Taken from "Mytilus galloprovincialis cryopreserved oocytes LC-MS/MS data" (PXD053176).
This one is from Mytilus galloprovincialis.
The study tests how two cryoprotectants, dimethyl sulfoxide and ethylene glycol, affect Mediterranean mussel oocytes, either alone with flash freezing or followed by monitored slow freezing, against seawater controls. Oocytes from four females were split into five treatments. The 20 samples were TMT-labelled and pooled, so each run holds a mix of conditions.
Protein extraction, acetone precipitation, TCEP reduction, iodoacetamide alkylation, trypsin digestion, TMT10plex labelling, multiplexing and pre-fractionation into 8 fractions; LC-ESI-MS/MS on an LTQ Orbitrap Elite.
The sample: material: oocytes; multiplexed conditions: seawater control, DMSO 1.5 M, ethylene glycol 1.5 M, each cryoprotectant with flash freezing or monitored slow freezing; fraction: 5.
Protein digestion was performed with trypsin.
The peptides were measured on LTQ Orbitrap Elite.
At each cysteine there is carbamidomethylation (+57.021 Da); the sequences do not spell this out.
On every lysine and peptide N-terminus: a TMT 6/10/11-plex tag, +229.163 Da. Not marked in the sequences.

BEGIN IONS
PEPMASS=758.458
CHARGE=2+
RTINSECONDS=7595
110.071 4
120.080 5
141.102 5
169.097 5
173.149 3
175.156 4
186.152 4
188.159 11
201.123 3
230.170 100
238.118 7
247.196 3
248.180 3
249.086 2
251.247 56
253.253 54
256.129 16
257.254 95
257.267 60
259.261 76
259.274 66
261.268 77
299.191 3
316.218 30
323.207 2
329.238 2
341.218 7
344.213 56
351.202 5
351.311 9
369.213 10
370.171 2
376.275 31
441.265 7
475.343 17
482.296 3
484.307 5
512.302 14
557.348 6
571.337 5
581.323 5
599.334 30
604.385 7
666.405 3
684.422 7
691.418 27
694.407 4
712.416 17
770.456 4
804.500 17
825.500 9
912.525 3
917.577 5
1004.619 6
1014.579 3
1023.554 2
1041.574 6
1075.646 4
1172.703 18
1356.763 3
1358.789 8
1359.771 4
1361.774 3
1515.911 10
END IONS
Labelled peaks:
| m/z | ion |
|---|---|
| 230.170 | whole tag |
| 344.213 | b_1 |
| 376.275 | y_1 |
| 316.218 | a_1 |
| 599.334 | b_4 |
| 691.418 | y_4 |
| 1172.703 | y_9 |
| 712.416 | b_5 |
| 804.500 | y_5 |
| 475.343 | y_2 |
| 256.129 | PAS internal |
| 512.302 | b_3 |
| 369.213 | PASI internal |
| 1515.911 | precursor |
| 825.500 | b_6 |
| 604.385 | y_3 |
| 441.265 | b_2 |
| 684.422 | a_5 |
| 238.118 | PAS-H2O internal |
| 1004.619 | y_7 |
| 1041.574 | b_8 |
| 571.337 | a_4 |
| 581.323 | b_4-H2O |
| 917.577 | y_6 |
| 484.307 | a_3 |
| 694.407 | b_5-H2O |
| 1075.646 | y_8 |
| 912.525 | b_7 |
| 482.296 | PASII internal |
Interpretation: NPASIISEVK
Confidence in the match: 99%
Elemental formula: C62[13C]8H120N14[15N]2O20
Calculated mass: 1514.9074 Da
Intensity explained: 44%
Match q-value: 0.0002
From protein: VWFD domain-containing protein (MGAL_10B075027, A0A8B6DL53)
Location: 1208-1217
Organism: Mytilus galloprovincialis